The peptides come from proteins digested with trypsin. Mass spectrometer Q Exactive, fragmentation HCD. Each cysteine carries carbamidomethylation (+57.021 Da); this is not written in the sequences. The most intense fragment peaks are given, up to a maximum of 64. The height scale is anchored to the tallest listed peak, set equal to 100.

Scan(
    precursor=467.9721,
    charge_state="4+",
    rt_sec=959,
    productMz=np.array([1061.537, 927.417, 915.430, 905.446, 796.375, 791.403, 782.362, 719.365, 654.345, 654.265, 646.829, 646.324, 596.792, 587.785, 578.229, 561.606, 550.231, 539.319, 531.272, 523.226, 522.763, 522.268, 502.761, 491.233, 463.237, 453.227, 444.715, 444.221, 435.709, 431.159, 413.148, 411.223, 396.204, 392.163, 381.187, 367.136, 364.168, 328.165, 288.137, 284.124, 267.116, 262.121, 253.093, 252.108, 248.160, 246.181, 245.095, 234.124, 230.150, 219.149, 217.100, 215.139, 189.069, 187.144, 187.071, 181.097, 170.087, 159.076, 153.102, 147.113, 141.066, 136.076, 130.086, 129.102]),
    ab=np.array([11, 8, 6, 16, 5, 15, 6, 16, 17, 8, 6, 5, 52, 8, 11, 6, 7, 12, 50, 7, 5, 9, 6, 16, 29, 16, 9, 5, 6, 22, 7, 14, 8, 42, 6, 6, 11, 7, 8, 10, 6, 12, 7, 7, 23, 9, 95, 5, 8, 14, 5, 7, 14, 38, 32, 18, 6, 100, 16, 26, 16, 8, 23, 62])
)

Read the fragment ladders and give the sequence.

Precursor m/z 467.9721 at 4+ works out to 1867.859 Da neutral mass.

y ladder (C-terminus first), start = water + proton (19.018):
y1 147.113: +128.095 = K
y2 248.160: +101.047 = T
y3 411.223: +163.063 = Y
y4 539.319: +128.096 = K
y5 654.345: +115.026 = D
y6 791.403: +137.058 = H
y7 905.446: +114.043 = N
y(n) 1061.537: +156.091 = a gap that fits R, or G + V (order open)
From the last y ion up to MH+: 807.33 = residues left unassigned

b series read N-terminus first; origin at a proton (1.007):
b(n) 187.071: +186.064 = a gap that fits W, or A + D, or E + G (order open)
b(n) 284.124: +97.053 = P
b(n) 431.159: +147.035 = M(+15.99)
b(n) 578.229: +147.070 = F

From b 578.229, y 1061.537 and the neutral mass: 230.11 = a gap that fits E + T, or M + V (order open)

Sequence with mass gaps: [gap 186.064]PM(+15.99)F[gap 230.11][gap 156.091]NHDKYTK.

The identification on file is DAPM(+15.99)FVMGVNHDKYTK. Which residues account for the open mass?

DA weighs 186.064, for the gap of 186.064.
VM weighs 230.109, for the gap of 230.11.
GV weighs 156.090, for the gap of 156.091.
Total: 1867.860 Da calculated, 1867.859 Da from the precursor.

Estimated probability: 99%
Annotation: 129.102 -> y1-H2O | 130.086 -> y1-NH3 | 136.076 -> imm(Y) | 147.113 -> y1 | 159.076 -> a2 | 187.071 -> b2 | 189.069 -> internal-MG | 217.100 -> internal-PM(+15.99)-CO | 230.150 -> y2-H2O | 245.095 -> internal-PM(+15.99) | 248.160 -> y2 | 252.108 -> internal-NH | 253.093 -> internal-HD | 284.124 -> b3 | 288.137 -> internal-VMG | 367.136 -> internal-NHD | 381.187 -> internal-HDK | 392.163 -> internal-PM(+15.99)F | 396.204 -> y6++ | 411.223 -> y3 | 413.148 -> b4-H2O | 431.159 -> b4 | 444.221 -> y7-H2O++ | 444.715 -> y7-NH3++ | 453.227 -> y7++ | 491.233 -> internal-PM(+15.99)FV | 502.761 -> y8++ | 522.268 -> y9-H2O++ | 522.763 -> y9-NH3++ | 531.272 -> y9++ | 539.319 -> y4 | 550.231 -> a5 | 561.606 -> y14+++ | 578.229 -> b5 | 587.785 -> y10-H2O++ | 596.792 -> y10++ | 646.324 -> y11++ | 646.829 -> y11++ iso1 | 654.345 -> y5 | 791.403 -> y6 | 905.446 -> y7 | 1061.537 -> y9